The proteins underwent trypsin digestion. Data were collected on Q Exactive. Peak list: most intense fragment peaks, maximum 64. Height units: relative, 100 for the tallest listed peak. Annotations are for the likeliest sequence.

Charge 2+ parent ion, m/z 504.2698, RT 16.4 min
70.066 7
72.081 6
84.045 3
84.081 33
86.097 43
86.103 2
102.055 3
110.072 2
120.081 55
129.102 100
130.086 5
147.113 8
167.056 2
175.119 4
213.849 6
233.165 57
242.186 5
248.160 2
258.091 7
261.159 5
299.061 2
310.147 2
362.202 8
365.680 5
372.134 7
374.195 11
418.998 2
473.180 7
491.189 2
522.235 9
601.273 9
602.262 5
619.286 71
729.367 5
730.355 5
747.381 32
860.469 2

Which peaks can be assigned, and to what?
* 147.113 = y1
* 248.160 = y2
* 362.202 = y3
* 522.235 = y4
* 619.286 = y5
* 310.147 = y5^2
* 747.381 = y6
* 374.195 = y6^2
* 860.469 = y7
* 261.159 = b2
* 129.102 = y1-H2O
* 130.086 = y1-NH3
* 601.273 = y5-H2O
* 602.262 = y5-NH3
* 729.367 = y6-H2O
* 730.355 = y6-NH3
* 365.680 = y6-NH3^2
* 233.165 = a2
* 242.186 = IK internal
* 258.091 = PC[+57.0215] internal
* 372.134 = PC[+57.0215]N internal
* 473.180 = PC[+57.0215]NT internal
* 70.066 = immonium P
* 84.081 = immonium K-NH3
* 86.097 = immonium L/I
* 120.081 = immonium F

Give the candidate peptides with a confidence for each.
- FIKPC[+57.0215]NTK: 0.99

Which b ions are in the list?
b2.

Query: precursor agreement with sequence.
The calculated value is m/z 504.2708, and the resulting error is -1.9 ppm.

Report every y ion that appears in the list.
y1, y2, y3, y4, y5, y6 and y7.